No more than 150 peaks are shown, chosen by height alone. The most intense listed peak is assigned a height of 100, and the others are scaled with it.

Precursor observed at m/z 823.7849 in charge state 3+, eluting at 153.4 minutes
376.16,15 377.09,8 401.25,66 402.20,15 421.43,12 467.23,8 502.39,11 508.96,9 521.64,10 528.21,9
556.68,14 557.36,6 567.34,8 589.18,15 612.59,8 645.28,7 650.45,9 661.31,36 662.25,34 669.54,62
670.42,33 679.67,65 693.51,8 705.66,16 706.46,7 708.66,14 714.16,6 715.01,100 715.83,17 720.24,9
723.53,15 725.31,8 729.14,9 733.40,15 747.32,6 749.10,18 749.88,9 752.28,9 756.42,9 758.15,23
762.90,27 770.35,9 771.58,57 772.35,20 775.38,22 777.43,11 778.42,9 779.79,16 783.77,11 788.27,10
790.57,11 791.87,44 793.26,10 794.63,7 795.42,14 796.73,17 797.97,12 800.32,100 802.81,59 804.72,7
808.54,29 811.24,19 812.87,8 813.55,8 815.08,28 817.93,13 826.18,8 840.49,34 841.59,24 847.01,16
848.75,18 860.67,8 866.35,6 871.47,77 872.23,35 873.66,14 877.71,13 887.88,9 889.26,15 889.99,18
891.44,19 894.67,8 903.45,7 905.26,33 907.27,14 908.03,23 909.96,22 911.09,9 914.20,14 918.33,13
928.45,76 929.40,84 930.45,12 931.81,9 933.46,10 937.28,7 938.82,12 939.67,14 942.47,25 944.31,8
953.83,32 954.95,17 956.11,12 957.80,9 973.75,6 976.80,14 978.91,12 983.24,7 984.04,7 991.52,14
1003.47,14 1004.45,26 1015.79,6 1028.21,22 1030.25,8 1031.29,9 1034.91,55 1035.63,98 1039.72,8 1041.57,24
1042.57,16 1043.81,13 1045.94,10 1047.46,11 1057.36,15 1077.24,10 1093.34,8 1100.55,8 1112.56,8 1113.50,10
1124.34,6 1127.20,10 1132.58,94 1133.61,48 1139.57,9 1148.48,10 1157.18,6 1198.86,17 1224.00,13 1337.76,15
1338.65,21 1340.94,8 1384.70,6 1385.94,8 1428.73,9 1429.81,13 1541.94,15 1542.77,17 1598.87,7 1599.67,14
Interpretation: (+229.16)-LGAGAAGLYEPGAALGPLPYPER [very strong]
Molecular formula: C111[13C]4H178N27[15N]O32 | Theoretical neutral mass: 2468.3266 Da | Protein match: SH3 and multiple ankyrin repeat domains protein 3 (SHANK3, Q9BYB0) | Taxon: Homo sapiens | Residues the ladder does not order: L1-G2, A3-L8, P11-A13, P21-R23
Peak assignments: 715.01 [b14++], 800.32 [b16++], 1035.63 [y21++], 1132.58 [b10], 871.47 [y7], 928.45 [y8], 401.25 [y3], 679.67 [b13++], 669.54 [y13++], 771.58 [b15++], 1034.91 [b20++], 1133.61 [b10 isotope], 661.31 [y5], 840.49 [b8], 905.26 [b18++], 953.83 [b19++], 1041.57 [y9], 848.75 [b17++], 1042.57 [y9 isotope], 1337.76 [y13], 402.20 [y3 isotope], 1003.47 [b9], 817.93 [precursor-H2O+++], 1428.73 [b14], 756.42 [y6-H2O], 1112.56 [y10], 1598.87 [b16]

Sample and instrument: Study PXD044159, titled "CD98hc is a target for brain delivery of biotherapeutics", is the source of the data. Sample species: Homo sapiens. The sample was digested using trypsin. Spectra were recorded on Orbitrap Fusion using CID fragmentation. The fragment scans are low resolution (about ±0.5 m/z).